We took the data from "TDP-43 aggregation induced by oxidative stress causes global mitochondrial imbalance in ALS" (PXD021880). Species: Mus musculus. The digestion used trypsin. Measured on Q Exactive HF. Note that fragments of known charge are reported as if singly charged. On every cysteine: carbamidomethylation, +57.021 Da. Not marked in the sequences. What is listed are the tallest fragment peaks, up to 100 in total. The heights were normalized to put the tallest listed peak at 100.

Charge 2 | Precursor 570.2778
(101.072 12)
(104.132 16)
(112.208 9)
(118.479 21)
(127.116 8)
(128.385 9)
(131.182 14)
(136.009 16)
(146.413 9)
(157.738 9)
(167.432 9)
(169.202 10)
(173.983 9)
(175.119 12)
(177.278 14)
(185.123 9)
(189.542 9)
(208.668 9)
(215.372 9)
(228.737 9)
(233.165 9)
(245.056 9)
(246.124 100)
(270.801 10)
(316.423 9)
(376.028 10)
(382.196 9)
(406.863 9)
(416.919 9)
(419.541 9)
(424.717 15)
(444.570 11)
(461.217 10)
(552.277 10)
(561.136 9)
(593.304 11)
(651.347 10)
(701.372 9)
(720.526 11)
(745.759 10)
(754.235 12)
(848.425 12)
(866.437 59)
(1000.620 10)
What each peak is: 101.072 [imm. Q], 175.119 [y1], 246.124 [a2], 424.717 [y7-H2O^2+], 552.277 [y4], 651.347 [y5], 848.425 [y7-H2O], 866.437 [y7]
Candidates, best first:
- SWQSVTFER | almost certain, 98%
Modifications: none | Theoretical neutral mass: 1138.5407 Da | Precursor mass error: +0.3 ppm | Intensity explained: 38% | Bond coverage: 4 of 8 | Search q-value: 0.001 | Source protein: BTB/POZ domain-containing protein 9 (Btbd9, Q8C726) | Protein's organism: Mus musculus | Measured neutral mass: 1138.541 Da | Order not shown by the fragments: S1-W2, Q3-S4, T6-E8